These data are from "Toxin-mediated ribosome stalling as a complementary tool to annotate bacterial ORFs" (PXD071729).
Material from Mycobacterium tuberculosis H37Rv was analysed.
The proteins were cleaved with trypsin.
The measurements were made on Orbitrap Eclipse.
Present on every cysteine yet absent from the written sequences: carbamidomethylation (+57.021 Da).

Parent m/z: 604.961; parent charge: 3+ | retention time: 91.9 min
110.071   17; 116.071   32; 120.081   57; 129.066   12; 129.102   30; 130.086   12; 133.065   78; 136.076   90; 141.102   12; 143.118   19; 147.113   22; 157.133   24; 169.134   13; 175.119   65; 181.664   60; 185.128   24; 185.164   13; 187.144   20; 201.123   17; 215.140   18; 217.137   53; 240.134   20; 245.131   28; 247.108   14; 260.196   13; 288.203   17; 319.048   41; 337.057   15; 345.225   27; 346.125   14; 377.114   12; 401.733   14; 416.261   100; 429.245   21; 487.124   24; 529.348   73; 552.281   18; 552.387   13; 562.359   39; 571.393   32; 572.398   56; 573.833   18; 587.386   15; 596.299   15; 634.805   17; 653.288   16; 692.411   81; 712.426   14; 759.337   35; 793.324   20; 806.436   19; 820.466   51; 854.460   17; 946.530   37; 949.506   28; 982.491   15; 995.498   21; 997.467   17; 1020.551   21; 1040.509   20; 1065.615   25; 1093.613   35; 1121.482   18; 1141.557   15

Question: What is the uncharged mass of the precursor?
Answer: From (m/z − 1.00728) × 3 we get 1811.861 Da.

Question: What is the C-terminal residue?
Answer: Arginine (R)

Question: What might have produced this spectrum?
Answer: MIATTCDAEQYLAAVR [0.99]

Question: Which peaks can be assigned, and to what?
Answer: 175.119 -> y1+; 345.225 -> y3+; 416.261 -> y4+; 529.348 -> y5+; 692.411 -> y6+; 820.466 -> y7+; 949.506 -> y8+; 1020.551 -> y9+; 245.131 -> b2+; 793.324 -> b7+; 217.137 -> a2+; 377.114 -> int TCD; 136.076 -> imm Y

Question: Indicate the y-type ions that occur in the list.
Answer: y1, y3, y4, y5, y6, y7, y8 and y9.